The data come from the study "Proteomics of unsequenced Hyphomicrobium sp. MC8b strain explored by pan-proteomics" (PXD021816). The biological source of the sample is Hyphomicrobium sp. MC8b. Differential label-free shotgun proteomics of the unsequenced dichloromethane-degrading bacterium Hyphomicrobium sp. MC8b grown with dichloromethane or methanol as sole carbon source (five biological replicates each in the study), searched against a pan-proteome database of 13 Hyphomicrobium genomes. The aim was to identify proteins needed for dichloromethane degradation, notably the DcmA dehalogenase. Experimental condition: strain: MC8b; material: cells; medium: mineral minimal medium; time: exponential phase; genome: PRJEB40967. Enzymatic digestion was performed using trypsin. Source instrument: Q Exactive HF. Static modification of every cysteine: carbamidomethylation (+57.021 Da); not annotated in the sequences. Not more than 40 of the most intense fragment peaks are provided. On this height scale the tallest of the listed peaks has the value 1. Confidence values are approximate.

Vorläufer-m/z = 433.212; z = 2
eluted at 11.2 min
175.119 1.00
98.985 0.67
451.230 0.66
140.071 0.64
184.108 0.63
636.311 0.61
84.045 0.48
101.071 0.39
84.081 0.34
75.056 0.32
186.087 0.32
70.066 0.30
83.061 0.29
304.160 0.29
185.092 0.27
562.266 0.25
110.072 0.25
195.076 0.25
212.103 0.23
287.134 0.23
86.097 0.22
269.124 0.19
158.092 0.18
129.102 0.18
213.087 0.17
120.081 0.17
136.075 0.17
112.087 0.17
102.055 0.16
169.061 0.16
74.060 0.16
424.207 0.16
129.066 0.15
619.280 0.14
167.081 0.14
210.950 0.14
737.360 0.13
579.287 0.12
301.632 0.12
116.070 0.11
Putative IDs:
1) QTGQFER	99%
Bonds covered: 6 of 6; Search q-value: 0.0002
Fragment matches: 175.12 (y1 +R), 304.16 (y2 +E), 451.23 (y3 +F), 579.29 (y4 +Q), 636.31 (y5 +G), 737.36 (y6 +T), 287.13 (b3 +QTG), 562.27 (b5 +QF), 158.09 (y1-NH3), 619.28 (y5-NH3), 212.10 (b2-H2O), 213.09 (b2-NH3), 269.12 (b3-H2O), 101.07 (a1), 424.21 (prec-H2O++), 186.09 (int GQ), 74.06 (imm(T)), 84.05 (imm(E-H2O)), 102.06 (imm(E)), 112.09 (imm(R-NH3)), 120.08 (imm(F))